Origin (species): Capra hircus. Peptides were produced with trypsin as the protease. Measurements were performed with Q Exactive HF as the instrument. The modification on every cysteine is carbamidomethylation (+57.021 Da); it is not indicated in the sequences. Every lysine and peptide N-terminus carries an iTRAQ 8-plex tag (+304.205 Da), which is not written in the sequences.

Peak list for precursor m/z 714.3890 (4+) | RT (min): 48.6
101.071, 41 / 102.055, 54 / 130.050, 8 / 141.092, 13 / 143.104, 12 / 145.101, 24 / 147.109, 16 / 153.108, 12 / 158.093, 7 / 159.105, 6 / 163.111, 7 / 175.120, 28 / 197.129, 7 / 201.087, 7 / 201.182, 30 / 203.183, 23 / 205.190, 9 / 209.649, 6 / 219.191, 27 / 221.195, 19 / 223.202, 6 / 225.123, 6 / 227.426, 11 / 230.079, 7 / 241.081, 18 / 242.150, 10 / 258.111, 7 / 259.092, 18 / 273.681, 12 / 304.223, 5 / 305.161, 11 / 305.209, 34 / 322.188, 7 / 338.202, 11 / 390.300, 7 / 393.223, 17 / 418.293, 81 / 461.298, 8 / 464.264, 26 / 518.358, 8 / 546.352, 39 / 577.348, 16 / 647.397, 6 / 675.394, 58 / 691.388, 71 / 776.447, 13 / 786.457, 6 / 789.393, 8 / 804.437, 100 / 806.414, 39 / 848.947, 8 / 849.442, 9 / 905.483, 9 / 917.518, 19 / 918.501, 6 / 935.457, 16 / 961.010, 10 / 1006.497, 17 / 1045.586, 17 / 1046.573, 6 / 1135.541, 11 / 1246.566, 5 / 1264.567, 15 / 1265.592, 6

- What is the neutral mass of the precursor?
  Subtract 1.00728 from the m/z and multiply the result by 4: 2853.527 Da.

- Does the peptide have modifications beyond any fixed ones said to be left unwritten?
  Yes, namely deamidation on N13.

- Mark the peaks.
  y1 175.120; y2 322.188; y3 393.223; y4 464.264; y5 577.348; y6 691.388; y7 806.414; y8 935.457; y9 1006.497; y10 1135.541; y11 1264.567; y12++ 848.947; y13++ 905.483; b1 418.293; b2 546.352; b3 675.394; b4 804.437; b5 917.518; b6 1045.586; y1-NH3 158.093; y2-NH3 305.161; y7-NH3 789.393; y11-H2O 1246.566; y14-NH3++ 961.010; a1 390.300; a2 518.358; a3 647.397; a4 776.447; int. EA 201.087; int. N(deam)N 230.079; int. EE-H2O 241.081; int. IQ 242.150; int. EE 259.092; imm Q 101.071; imm E 102.055; y12++ iso1 849.442

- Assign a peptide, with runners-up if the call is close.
  LQEEIQLKEEAEN(deam)NLAAFR
Conf.: 0.95

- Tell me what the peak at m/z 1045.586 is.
  The ion at m/z 1045.586 is b6, corresponding to the first 6 residues (LQEEIQ), charge 1+.

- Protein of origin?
  Desmin (DES, A0A452DWL1), residues 194 to 212; number of other genes with the same peptide: 2.

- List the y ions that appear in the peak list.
  y1, y2, y3, y4, y5, y6, y7, y8, y9, y10, y11, y12 and y13.

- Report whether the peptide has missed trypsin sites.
  The peptide has 1, after K8.